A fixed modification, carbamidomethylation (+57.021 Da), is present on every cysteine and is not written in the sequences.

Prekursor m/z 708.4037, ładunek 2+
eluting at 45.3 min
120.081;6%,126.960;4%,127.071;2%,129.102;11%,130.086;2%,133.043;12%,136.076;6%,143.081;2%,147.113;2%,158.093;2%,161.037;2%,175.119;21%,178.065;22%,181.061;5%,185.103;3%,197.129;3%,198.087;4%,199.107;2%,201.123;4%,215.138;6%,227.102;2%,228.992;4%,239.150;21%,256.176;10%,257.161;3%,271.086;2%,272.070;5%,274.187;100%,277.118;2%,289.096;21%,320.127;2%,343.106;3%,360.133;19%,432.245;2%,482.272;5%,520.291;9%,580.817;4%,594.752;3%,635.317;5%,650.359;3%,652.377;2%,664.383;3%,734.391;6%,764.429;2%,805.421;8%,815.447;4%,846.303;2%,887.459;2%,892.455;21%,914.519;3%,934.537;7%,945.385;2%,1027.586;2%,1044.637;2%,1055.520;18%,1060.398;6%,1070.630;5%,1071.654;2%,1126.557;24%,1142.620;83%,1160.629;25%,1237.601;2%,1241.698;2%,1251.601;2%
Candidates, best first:
  VRPEGLYVLDVR - 0.99
Formula: C64H106N18O18
Error: -0.3 ppm
Explained intensity: 53%
Bond coverage: 8 of 11
Identified fragments: 136.08 Y immonium | 158.09 y1-NH3 | 175.12 y1 | 199.11 internal PE-CO | 227.10 internal PE | 239.15 b2-NH3 | 256.18 b2 | 257.16 y2-NH3 | 274.19 y2 | 482.27 b4 | 580.82 y10++ | 650.36 y11-NH3++ | 652.38 b6 | 764.43 y6 | 815.45 b7 | 914.52 b8 | 934.54 y8 | 1027.59 b9 | 1142.62 b10 | 1160.63 y10 | 1241.70 b11

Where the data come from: Recorded for this sample: organism: Metallosphaera javensis and Candidatus Micrarchaeota ARM-1; material: whole cells; treatment: co-culture with symbiont ARM-1. Protein digestion was performed with trypsin. Acquired on Orbitrap Exploris 480 with HCD.